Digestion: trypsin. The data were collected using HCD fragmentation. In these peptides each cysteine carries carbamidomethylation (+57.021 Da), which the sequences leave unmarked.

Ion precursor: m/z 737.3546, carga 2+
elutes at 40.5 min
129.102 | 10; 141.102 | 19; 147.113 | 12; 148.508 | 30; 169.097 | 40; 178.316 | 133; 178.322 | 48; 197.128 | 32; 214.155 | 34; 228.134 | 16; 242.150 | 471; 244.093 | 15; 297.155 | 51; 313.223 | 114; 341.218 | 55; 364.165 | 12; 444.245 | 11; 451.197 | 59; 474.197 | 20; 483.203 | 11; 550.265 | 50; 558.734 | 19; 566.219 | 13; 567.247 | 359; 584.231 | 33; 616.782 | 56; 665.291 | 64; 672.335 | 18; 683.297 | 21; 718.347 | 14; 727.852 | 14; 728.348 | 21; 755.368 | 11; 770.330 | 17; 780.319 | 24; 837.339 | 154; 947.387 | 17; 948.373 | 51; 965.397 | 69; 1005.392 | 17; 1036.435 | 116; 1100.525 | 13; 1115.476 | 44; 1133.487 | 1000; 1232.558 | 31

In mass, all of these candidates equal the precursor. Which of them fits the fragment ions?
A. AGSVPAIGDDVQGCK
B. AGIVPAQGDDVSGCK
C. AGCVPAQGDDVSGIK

Pick B, AGIVPAQGDDVSGCK. Ion matches (b and y): 2 for A, 16 for B and 1 for C.

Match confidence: 0.99
Fragment annotation: 129.102 y1-H2O; 141.102 int. PA-CO; 147.113 y1; 169.097 int. PA; 197.128 int. VP; 214.155 a3; 242.150 b3; 297.155 int. PAQ; 313.223 a4; 341.218 b4; 364.165 y3; 451.197 y4; 474.197 y9-H2O++; 483.203 y9++; 550.265 y5; 558.734 y11-NH3++; 567.247 y11++; 584.231 int. PAQGDD; 616.782 y12++; 665.291 y6; 728.348 prec-H2O++; 780.319 y7; 837.339 y8; 947.387 y9-H2O; 948.373 y9-NH3; 965.397 y9; 1036.435 y10; 1115.476 y11-H2O; 1133.487 y11; 1232.558 y12